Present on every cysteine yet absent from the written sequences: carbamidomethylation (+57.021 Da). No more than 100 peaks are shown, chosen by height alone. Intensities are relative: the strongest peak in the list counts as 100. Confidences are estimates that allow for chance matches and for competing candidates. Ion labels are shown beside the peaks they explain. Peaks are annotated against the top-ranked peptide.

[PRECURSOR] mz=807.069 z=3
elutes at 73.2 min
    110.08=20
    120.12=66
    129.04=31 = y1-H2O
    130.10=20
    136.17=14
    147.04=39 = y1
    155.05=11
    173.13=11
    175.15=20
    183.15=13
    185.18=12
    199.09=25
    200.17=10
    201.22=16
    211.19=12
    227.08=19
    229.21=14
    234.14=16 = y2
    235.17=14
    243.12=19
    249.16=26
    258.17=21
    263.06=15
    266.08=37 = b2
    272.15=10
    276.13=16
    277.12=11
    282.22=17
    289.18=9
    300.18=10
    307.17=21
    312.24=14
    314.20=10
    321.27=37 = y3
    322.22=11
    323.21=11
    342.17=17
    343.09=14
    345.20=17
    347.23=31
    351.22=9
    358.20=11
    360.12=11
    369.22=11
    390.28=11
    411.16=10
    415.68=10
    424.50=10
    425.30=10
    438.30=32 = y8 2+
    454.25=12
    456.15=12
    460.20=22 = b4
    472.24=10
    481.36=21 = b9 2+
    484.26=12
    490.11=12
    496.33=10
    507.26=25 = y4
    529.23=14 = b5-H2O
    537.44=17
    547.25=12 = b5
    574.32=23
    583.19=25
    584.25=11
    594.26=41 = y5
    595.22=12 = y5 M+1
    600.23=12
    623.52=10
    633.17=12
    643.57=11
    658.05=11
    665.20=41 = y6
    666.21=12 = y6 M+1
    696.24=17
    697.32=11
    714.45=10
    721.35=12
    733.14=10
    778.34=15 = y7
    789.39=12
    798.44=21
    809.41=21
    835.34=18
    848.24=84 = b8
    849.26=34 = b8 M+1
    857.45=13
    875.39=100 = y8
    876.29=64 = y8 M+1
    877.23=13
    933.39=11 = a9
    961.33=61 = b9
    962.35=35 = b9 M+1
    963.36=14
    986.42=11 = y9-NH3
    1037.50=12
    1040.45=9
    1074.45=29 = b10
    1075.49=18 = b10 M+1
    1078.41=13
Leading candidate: HQPPSEGDILLDNQPLASWSSK 99%
Calculated mass: 2418.1816 Da
Backbone bonds with an ion: 14 of 21
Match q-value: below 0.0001
Residues whose order the peaks leave open: H1-Q2, E6-D8, L11-Q14

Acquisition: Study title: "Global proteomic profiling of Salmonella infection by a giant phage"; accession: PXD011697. Taxon: Salmonella phage SPN3US. Sample details: material: cells; medium: M9CA medium with glucose. Enzyme: trypsin. Spectra were acquired on Orbitrap Fusion Lumos. The fragment scans are low resolution (about ±0.5 m/z).